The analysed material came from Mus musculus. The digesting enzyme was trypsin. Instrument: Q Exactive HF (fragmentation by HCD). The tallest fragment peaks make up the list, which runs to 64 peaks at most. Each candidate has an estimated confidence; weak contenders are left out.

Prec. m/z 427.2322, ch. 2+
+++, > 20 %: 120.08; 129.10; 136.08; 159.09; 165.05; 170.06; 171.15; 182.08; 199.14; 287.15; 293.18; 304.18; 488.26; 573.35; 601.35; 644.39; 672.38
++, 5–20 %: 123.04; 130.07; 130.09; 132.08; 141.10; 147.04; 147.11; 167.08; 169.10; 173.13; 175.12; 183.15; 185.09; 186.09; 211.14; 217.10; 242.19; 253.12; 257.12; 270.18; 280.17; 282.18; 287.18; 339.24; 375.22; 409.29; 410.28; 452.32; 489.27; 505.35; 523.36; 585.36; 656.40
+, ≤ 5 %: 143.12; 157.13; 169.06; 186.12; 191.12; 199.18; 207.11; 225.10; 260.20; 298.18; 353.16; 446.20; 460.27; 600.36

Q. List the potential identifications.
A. FRPSIAY
Conf.: probable, 90%

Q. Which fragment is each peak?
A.
y1: 182.08
immonium Y: 136.08
a5: 573.35
immonium F: 120.08
a6: 644.39
b6: 672.38
b5: 601.35
b2-NH3: 287.15
b2: 304.18
y2: 253.12
int PSI-H2O: 280.17
int PSI: 298.18

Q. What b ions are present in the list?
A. b2, b5 and b6.

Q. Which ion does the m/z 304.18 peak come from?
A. m/z 304.18 is identified as b2, representing the first 2 residues (FR), charge 1+.